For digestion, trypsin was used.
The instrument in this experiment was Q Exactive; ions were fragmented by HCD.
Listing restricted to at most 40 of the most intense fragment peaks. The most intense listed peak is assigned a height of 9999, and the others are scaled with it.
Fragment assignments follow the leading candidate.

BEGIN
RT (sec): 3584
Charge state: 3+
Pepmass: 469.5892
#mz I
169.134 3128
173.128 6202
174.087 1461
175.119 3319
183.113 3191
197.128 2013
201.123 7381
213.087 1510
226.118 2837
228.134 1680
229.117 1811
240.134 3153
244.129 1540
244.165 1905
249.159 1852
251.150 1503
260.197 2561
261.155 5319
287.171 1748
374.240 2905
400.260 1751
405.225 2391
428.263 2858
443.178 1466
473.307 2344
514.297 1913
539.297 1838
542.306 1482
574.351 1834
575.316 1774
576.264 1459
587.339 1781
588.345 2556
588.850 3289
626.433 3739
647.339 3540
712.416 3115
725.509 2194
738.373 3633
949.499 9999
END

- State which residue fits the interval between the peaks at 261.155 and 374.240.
  Here the gap is 113.085, a match for leucine or isoleucine (L/I) with its residue mass of 113.084.

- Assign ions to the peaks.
  173.13 (a2) | 183.11 (b2-H2O) | 201.12 (b2) | 213.09 (internal PD) | 228.13 (internal IN) | 244.13 (y2-NH3) | 261.16 (y2) | 374.24 (y3) | 473.31 (y4) | 539.30 (y9²⁺) | 574.35 (y5) | 576.26 (internal PDYTV) | 647.34 (y11²⁺) | 949.50 (y8)

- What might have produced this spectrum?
  LSEKPDYTVINK
Conf.: 99%

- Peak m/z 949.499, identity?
  The peak at m/z 949.499 is assigned to y8, which represents the last 8 residues (PDYTVINK), charge 1+.

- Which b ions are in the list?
  b2.

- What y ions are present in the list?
  y2, y3, y4, y5, y8, y9 and y11.